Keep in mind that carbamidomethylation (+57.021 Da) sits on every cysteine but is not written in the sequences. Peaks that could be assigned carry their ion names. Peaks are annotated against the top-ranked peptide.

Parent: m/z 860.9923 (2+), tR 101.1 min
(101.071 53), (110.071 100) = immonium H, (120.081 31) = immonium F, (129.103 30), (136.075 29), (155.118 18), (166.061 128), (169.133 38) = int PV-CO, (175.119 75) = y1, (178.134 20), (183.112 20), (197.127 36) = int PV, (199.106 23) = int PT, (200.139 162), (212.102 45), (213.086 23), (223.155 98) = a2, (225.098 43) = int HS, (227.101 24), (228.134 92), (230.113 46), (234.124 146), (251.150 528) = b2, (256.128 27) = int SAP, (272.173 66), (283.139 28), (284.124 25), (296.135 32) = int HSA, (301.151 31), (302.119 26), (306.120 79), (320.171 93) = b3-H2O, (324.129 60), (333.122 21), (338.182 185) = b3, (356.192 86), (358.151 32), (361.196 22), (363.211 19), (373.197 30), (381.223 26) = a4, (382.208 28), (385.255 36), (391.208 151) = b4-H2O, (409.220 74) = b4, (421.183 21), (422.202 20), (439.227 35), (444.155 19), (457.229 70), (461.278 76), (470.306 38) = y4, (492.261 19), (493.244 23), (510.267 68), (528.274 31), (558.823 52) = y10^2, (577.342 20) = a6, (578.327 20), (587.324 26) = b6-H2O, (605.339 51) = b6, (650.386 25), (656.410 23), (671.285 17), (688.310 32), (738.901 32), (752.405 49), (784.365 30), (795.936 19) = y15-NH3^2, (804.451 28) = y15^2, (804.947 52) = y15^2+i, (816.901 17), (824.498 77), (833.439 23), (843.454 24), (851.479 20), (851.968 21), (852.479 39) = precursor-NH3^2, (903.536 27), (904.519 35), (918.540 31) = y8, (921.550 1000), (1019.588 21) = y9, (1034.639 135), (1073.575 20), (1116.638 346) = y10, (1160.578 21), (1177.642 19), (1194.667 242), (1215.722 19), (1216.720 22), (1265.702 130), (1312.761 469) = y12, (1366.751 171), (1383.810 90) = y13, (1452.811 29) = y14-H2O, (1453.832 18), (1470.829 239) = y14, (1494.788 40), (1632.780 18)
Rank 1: LHSAPVPTLSFTPVVR (99%)
PTMs: none
Molecular formula: C80H129N21O21
Mass error: +1.7 ppm
From protein: Sialoadhesin (Siglec1, Q62230)
Observed mass: 1719.970 Da
Order not fixed by the main ion series: P5-V6, L9-T12, P13-V15
Apparently also in the isolation window: NIQTACLPPAGTILPR, 2+, precursor 861.47. Ions: b2 228.134, y2 272.173, b3 356.192, y3 385.255, b5 528.274, y6 656.410, b6 688.310, y8 824.498, y9 921.550, y10 1034.639, y11 1194.667, y12 1265.702, y13 1366.751

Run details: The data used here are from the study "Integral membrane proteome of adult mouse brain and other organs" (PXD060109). The biological material was derived from Mus musculus. Experimental condition: genotype: wild type; material: spleen; extract: integral membrane fraction (carbonate-extracted); time: adult. The proteins had been digested by trypsin.